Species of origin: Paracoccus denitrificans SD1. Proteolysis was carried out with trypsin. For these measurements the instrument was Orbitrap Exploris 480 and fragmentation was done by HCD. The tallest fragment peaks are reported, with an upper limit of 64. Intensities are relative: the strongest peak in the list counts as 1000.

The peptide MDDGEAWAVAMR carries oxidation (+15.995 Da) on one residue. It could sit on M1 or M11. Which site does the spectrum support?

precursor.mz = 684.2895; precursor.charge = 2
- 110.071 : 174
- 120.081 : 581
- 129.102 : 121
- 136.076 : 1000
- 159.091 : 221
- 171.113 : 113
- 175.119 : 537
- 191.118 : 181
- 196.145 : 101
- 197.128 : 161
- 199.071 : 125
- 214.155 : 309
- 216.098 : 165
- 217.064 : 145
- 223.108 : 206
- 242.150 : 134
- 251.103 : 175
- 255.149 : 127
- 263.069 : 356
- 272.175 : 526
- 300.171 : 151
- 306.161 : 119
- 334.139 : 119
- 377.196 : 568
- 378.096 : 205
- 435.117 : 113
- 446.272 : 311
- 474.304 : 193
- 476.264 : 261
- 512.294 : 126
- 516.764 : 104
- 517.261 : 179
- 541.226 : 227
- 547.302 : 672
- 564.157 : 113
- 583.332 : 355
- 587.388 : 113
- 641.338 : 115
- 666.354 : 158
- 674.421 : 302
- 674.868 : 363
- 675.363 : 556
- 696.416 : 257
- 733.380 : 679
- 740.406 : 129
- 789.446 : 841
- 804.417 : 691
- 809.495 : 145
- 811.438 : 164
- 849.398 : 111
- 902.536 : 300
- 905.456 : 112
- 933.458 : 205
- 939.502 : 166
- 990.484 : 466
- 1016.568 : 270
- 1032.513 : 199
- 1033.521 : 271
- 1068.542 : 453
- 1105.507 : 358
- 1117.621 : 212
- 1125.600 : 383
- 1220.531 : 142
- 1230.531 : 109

The peptide is M[Oxidation]DDGEAWAVAMR; the site is M1. What is seen for y5+ at 547.302, y6+ at 733.380 and y7+ at 804.417 fits M1 and does not fit M11.

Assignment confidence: 99%
What each peak is:
175.119 → y1+ +R
306.161 → y2+ +M
377.196 → y3+ +A
476.264 → y4+ +V
547.302 → y5+ +A
733.380 → y6+ +W
804.417 → y7+ +A
933.458 → y8+ +E
990.484 → y9+ +G
1105.507 → y10+ +D
1220.531 → y11+ +D
263.069 → b2+ +M[Oxidation]D
378.096 → b3+ +D
435.117 → b4+ +G
564.157 → b5+ +E
199.071 → b2-CH4SO+
242.150 → internal-AVA
159.091 → immonium W
Likely co-fragmented peptide: WIEQAVEHSLR [z=2] - b2+ 300.171, y4+ 512.294, y5+ 641.338, y6+ 740.406, y7+ 811.438, y8+ 939.502, y9+ 1068.542